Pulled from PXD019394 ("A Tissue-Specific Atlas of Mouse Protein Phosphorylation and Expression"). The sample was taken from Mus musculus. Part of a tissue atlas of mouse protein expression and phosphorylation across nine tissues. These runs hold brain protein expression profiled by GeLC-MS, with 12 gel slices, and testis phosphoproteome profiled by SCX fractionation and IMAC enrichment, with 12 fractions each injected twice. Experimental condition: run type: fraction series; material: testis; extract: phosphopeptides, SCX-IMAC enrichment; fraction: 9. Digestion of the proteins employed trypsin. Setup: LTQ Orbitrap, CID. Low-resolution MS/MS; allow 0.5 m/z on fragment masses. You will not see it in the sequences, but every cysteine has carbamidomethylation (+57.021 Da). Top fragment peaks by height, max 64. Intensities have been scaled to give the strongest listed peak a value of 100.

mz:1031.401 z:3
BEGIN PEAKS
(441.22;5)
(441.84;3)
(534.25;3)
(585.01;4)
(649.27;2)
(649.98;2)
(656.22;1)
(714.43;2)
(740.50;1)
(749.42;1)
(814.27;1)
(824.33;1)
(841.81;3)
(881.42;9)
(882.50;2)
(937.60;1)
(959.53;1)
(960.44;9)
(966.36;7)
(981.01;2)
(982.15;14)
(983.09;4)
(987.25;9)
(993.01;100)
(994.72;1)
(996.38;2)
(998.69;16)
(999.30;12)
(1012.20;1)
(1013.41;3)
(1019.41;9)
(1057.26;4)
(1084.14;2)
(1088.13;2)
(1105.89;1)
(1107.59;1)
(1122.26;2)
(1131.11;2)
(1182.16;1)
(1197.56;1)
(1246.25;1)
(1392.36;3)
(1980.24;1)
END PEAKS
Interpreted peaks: 441.22 (y8++), 534.25 (y10++), 585.01 (y11++), 649.27 (y12++), 841.81 (y16++), 881.42 (y8), 882.50 (y8 13C), 982.15 (b8-NH3), 996.38 (y9), 999.30 (b8), 1013.41 (b17++), 1057.26 (b19-H3PO4++), 1131.11 (y20++), 1392.36 (b11-H2O)
Candidate peptides: {"EMQDKAES(+79.97)ES(+79.97)DGQAEETADPQSLHSGR": "99%"}
Share of listed intensity explained: 27%
Bond coverage: 8 of 26
Species: Mus musculus
Order not fixed by the main ion series: E1-E7, E9-D11, G12-E15, P20-R27